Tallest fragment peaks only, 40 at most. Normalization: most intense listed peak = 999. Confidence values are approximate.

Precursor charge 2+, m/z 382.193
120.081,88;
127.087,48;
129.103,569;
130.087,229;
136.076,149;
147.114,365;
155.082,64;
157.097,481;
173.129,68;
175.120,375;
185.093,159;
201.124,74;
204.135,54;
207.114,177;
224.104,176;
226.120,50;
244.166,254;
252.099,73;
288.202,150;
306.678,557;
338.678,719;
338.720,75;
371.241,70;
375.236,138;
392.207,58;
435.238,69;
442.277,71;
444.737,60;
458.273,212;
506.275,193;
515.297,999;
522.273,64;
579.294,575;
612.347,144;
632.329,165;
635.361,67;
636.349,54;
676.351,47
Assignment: SPGM(+15.99)SLR - 99%
Explained intensity: 60%
Bond coverage: 6 of 6
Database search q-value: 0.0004
Precursor neutral mass: 762.371 Da
Fragment ions:
- a2+, 157.097
- y1+, 175.120
- b2+, 185.093
- b3-H2O+, 224.104
- y2+, 288.202
- y6-CH4SO++, 306.678
- y6++, 338.678
- y3+, 375.236
- y4-CH4SO+, 458.273
- y5-CH4SO+, 515.297
- y4+, 522.273
- y5+, 579.294
- y6-CH4SO+, 612.347
- y6+, 676.351

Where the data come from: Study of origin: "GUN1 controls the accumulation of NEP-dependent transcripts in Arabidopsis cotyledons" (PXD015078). The sample was prepared from Arabidopsis thaliana. The sample: strain: Col-0; genotype: wild type; material: seedlings (cotyledons); treatment: none (no lincomycin); time: 6 days after sowing; extract: soluble protein fraction. Enzyme used for proteolysis: trypsin. Acquired on Q Exactive.